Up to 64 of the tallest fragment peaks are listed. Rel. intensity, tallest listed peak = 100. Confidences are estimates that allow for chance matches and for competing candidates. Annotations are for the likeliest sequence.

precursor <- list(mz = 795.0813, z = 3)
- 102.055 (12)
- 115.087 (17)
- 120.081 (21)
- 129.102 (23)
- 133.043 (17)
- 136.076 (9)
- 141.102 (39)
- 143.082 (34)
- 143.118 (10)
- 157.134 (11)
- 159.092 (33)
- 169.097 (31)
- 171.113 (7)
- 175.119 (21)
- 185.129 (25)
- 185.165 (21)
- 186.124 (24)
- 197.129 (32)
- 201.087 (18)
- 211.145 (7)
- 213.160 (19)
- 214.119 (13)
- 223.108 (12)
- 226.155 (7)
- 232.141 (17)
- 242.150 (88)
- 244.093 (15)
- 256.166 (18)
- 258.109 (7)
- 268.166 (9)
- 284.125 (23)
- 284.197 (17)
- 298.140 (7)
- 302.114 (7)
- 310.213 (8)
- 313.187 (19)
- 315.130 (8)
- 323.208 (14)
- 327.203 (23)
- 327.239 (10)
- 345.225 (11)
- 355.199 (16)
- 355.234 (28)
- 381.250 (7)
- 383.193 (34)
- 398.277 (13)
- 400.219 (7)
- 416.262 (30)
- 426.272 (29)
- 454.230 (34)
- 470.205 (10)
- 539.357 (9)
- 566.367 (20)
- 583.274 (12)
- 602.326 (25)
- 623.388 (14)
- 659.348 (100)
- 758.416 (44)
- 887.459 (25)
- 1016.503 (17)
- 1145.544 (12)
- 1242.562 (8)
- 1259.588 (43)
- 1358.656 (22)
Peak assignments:
102.055,immonium E
115.087,a2+
143.082,b2+
143.118,internal AV-CO
157.134,internal LA-CO
159.092,immonium W
171.113,internal AV
175.119,y1+
185.129,internal LA
185.165,internal VL-CO
186.124,internal VN-CO
201.087,internal EA
213.160,internal VL
214.119,internal VN
232.141,y2+
242.150,b3+
244.093,internal NE
258.109,internal GEA
284.197,internal AVL
302.114,internal WD
315.130,internal GGEA
327.239,a4+
345.225,y3+
355.234,b4+
398.277,a5+
400.219,internal DK[Carbamidomethyl]V
416.262,y4+
426.272,b5+
539.357,b6+
602.326,y6+
659.348,y7+
758.416,y8+
887.459,y9+
1016.503,y10+
1145.544,y11+
1242.562,y12-NH3+
1259.588,y12+
1358.656,y13+
Best match: AAVLALWDK[Carbamidomethyl]VNEEEVGGEALGR
Match probability: 50%
Close rivals: AAVLALWD[Carbamidomethyl]KVNEEEVGGEALGR, 25%; something unlisted, 25%
Measured neutral mass: 2382.222 Da

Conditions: Sample from Equus caballus. Experimental condition: material: synovial fluid; extract: native (no depletion). The sample was digested using trypsin. Mass spectrometer: Q Exactive.